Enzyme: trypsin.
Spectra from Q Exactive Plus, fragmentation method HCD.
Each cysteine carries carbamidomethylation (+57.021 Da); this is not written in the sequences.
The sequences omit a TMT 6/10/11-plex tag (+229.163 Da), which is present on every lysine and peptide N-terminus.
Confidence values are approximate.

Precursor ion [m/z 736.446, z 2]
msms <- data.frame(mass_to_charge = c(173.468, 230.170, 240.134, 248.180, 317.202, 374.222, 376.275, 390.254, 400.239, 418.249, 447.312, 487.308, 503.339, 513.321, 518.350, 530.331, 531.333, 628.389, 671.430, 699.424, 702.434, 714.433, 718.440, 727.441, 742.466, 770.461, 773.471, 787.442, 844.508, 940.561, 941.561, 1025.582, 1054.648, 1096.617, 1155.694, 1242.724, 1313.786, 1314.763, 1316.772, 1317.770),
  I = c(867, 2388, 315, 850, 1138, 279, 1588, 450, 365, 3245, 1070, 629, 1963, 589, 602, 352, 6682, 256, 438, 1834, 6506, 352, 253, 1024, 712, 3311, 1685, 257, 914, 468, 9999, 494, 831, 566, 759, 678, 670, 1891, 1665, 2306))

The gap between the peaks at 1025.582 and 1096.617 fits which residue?
The spacing of 71.035 matches alanine (A), whose residue mass is 71.037.

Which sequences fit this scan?
1) STLPAAPSAAK (very high)

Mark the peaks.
{"230.170": "tag ion", "240.134": "internal PAA", "317.202": "b_1", "376.275": "y_1", "390.254": "a_2", "400.239": "b_2-H2O", "418.249": "b_2", "447.312": "y_2", "503.339": "a_3", "513.321": "b_3-H2O", "518.350": "y_3", "531.333": "b_3", "628.389": "b_4", "671.430": "a_5", "699.424": "b_5", "702.434": "y_5", "727.441": "parent-H2O^2", "742.466": "a_6", "770.461": "b_6", "773.471": "y_6", "844.508": "y_7", "941.561": "y_8", "1025.582": "b_9", "1054.648": "y_9", "1096.617": "b_10", "1155.694": "y_10"}

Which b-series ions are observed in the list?
b1, b2, b3, b4, b5, b6, b9 and b10.